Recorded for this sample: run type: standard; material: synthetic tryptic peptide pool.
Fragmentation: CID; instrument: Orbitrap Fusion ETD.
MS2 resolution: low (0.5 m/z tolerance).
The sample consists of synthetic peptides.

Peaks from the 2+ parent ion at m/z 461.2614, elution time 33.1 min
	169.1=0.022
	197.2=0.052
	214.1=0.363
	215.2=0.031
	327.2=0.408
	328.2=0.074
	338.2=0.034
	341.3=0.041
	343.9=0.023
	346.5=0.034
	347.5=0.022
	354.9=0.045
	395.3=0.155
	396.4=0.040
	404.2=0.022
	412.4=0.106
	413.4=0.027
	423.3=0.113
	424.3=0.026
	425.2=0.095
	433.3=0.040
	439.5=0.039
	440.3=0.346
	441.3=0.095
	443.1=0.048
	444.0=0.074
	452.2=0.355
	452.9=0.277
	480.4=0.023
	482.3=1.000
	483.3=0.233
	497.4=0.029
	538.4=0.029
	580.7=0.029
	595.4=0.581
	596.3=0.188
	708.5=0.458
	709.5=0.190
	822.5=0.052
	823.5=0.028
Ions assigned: {"338.2": "y2 +YR", "425.2": "y3 +S", "482.3": "y4 +G", "595.4": "y5 +L", "708.5": "y6 +L", "354.9": "y6^2+", "822.5": "y7 +N", "214.1": "b2 +VN", "327.2": "b3 +L", "440.3": "b4 +L", "497.4": "b5 +G", "197.2": "b2-17", "423.3": "b4-17", "480.4": "b5-17", "452.2": "prec-18^2+", "424.3": "b4-17 isotope", "441.3": "b4 isotope", "483.3": "y4 isotope", "596.3": "y5 isotope", "709.5": "y6 isotope", "823.5": "y7 isotope"}
First choice: VNLLGSYR
ID confidence: 75%
Other possibilities: VNIIGSYR (20%)
Precursor neutral mass: 920.508 Da